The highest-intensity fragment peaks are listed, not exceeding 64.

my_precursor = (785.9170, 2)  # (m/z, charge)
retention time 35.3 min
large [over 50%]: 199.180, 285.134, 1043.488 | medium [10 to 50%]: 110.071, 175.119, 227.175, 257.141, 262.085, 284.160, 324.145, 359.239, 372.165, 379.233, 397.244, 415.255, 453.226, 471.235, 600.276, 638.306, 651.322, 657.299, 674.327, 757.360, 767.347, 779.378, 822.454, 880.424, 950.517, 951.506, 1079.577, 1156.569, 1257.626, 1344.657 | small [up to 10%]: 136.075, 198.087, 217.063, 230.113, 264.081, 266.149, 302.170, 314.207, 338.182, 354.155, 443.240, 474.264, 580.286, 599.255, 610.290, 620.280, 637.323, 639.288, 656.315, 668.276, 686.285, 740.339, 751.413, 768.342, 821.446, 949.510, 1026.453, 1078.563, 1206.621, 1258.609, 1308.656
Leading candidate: LISTIYTQANQYR
Confidence: 99%
Chemical formula: C70H111N19O22 | Share of listed intensity explained: 45% | Bond coverage: 10 of 12 | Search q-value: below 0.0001 | Precursor neutral mass: 1569.819 Da | Residues the ladder does not order: N10-Q11
Annotated peaks:
175.119  y1
338.182  y2
580.286  y4
651.322  y5
779.378  y6
880.424  y7
1043.488  y8
1156.569  y9
1257.626  y10
1344.657  y11
227.175  b2
314.207  b3
415.255  b4
397.244  b4-H2O
199.180  a2
230.113  int(TQ)
284.160  int(IST-H2O)
302.170  int(IST)
136.075  immonium Y

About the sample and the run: Enzyme: trypsin. Spectra from Q Exactive, fragmentation method HCD.